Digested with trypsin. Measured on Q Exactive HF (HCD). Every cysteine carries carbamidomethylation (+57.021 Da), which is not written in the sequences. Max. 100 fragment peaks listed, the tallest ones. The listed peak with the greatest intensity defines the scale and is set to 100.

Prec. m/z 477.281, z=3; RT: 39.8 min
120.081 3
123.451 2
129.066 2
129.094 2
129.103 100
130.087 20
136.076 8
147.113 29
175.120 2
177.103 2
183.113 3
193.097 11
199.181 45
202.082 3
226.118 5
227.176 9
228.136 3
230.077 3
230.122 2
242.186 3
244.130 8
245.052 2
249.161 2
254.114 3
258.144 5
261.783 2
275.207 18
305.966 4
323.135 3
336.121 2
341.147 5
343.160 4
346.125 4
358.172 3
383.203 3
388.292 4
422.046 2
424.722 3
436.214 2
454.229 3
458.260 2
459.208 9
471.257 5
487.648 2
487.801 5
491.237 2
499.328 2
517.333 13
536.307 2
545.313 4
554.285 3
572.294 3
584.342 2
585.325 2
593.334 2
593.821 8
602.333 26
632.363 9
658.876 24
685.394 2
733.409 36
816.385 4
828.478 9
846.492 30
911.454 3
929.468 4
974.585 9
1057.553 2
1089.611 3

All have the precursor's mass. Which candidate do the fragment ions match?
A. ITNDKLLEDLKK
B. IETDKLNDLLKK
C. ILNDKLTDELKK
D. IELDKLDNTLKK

(C)

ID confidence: 0.99
Fragment ions:
y1-H2O	129.103
y1-NH3	130.087
y1	147.113
a2	199.181
int. ND-CO	202.082
b2	227.176
int. LN	228.136
int. ND	230.077
int. KL	242.186
int. DK	244.130
y2	275.207
int. LND	343.160
int. TDE	346.125
int. NDK	358.172
y3	388.292
int. DKLT	458.260
int. LTDE	459.208
int. LNDK	471.257
y8^2+	487.801
y4-H2O	499.328
y4	517.333
y9-H2O^2+	536.307
y9^2+	545.313
b5	584.342
y10-H2O^2+	593.334
y10-NH3^2+	593.821
y10^2+	602.333
y5	632.363
y11^2+	658.876
y6	733.409
y7-H2O	828.478
y7	846.492
y8	974.585
y9	1089.611